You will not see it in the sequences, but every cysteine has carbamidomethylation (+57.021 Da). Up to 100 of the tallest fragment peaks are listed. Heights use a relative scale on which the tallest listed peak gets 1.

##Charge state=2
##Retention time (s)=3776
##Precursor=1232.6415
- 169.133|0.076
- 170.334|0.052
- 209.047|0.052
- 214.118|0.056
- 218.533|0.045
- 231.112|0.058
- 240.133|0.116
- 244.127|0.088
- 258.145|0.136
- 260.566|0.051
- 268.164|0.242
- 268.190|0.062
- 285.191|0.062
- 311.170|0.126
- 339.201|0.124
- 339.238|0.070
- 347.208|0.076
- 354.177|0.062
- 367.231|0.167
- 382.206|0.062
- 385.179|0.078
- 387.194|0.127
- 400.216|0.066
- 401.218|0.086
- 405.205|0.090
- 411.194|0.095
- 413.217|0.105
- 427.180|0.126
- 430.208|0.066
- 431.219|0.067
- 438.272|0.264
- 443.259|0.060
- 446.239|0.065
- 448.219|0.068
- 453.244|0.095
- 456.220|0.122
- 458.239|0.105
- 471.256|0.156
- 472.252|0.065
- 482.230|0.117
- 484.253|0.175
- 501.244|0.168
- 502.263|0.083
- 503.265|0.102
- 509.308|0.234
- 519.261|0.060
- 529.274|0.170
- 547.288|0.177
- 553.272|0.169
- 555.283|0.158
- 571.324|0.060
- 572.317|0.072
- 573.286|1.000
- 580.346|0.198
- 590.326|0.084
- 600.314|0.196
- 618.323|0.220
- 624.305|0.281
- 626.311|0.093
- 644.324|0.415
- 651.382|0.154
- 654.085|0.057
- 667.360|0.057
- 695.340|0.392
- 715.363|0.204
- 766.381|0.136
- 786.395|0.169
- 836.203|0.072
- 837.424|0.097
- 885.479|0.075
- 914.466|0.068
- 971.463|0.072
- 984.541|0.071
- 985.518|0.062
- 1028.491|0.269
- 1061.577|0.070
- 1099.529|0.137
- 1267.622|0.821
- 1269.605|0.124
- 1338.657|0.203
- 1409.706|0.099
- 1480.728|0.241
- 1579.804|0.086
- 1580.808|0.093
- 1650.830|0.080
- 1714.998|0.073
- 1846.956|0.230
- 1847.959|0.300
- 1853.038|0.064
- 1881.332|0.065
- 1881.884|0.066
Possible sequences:
  FGVTAAAPVAVAAAPAAGGGAAAAPAEEK: 0.99
Theoretical neutral mass: 2463.2758 Da | Error: -3.0 ppm | Matched intensity: 62% | Bonds covered: 17 of 28 | Residues the ladder does not order: F1-A6, P8-V9, P15-A16, G20-A21, P25-A26, E27-K29
What each peak is: y5 573.286 | y15 1267.622 | y6 644.324 | y22 iso1 1847.959 | y12 1028.491 | int. PVAVA 438.272 | int. APV 268.164 | y18 1480.728 | int. PVAVAA 509.308 | y22 1846.956 | b7 618.323 | y7 715.363 | y16 1338.657 | b7-H2O 600.314 | b6 547.288 | b6-H2O 529.274 | y8 786.395 | int. PVAV 367.231 | y5-H2O 555.283 | y13 1099.529 | y2-H2O 258.145 | y3-H2O 387.194 | int. PAEE 427.180 | int. AAAP 311.170 | int. AAPV 339.201 | int. AAP 240.133 | b5-H2O 458.239 | y17 1409.706 | int. PAAGGG 411.194 | y19 iso1 1580.808 | y6-H2O 626.311 | y3 405.205 | int. TAA 244.127 | y19 1579.804 | a7 590.326 | y20 1650.830 | b10 885.479 | y11 971.463 | b11 984.541 | y10 914.466 | int. PAAGG 354.177 | int. AAA 214.118

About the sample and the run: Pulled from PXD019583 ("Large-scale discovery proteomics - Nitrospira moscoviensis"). The origin of the sample is Nitrospira moscoviensis. Digest: trypsin. Data were collected on Q Exactive.